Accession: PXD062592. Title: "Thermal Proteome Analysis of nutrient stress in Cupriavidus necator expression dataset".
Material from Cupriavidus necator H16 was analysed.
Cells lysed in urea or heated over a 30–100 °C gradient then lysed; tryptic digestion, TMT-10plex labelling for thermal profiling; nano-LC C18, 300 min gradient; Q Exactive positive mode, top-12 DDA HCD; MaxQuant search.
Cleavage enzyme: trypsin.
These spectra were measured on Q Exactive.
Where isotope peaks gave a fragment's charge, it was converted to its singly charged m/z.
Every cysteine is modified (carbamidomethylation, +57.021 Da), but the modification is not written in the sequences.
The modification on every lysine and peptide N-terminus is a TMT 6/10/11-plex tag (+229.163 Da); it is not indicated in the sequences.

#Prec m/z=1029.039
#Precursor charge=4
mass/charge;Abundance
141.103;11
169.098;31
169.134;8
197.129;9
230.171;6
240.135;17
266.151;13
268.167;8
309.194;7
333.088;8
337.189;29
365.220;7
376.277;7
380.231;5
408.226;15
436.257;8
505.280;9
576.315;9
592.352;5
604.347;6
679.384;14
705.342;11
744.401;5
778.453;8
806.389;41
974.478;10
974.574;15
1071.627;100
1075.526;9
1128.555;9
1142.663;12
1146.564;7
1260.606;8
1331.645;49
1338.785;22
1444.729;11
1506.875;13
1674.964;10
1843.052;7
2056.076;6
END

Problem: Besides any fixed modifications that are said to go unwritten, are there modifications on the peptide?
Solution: No reportable modification.

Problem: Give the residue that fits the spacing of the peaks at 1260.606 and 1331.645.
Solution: The match is alanine (A): gap 71.039, residue mass 71.037.

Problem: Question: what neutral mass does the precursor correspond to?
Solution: Subtract 1.00728 from the m/z and multiply the result by 4: 4112.127 Da.

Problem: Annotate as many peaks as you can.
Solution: 376.277 (y1 +K), 592.352 (y3 +SE), 679.384 (y4 +S), 778.453 (y5 +V), 974.574 (y7 +PV), 1071.627 (y8 +P), 1142.663 (y9 +A), 1338.785 (y11 +PV), 1506.875 (y13 +PA), 1674.964 (y15 +PA), 1843.052 (y17 +PA), 705.342 (b4), 806.389 (b5 +T), 974.478 (b7 +PA), 1075.526 (b8 +T), 1146.564 (b9 +A), 1260.606 (b10 +N), 1331.645 (b11 +A), 1444.729 (b12 +L), 1128.555 (b9-H2O), 141.103 (internal PA-CO), 169.098 (internal PA), 169.134 (internal PV-CO), 197.129 (internal PV), 240.135 (internal APA), 266.151 (internal PAP), 268.167 (internal APV), 333.088 (internal CDG), 337.189 (internal PAAP), 365.220 (internal PAPV), 408.226 (internal PAAPA), 436.257 (internal PAPVA), 505.280 (internal PAAPAP), 230.171 (intact tag)

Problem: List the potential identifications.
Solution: DSSWTPATANALCDGALAPAAPAPAPAPVAPPVVSSEK, 0.99

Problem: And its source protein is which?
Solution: OmpA family protein (H16_A0788, Q0KDI6), residues 56 to 93.

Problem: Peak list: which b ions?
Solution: b4, b5, b7, b8, b9, b10, b11 and b12.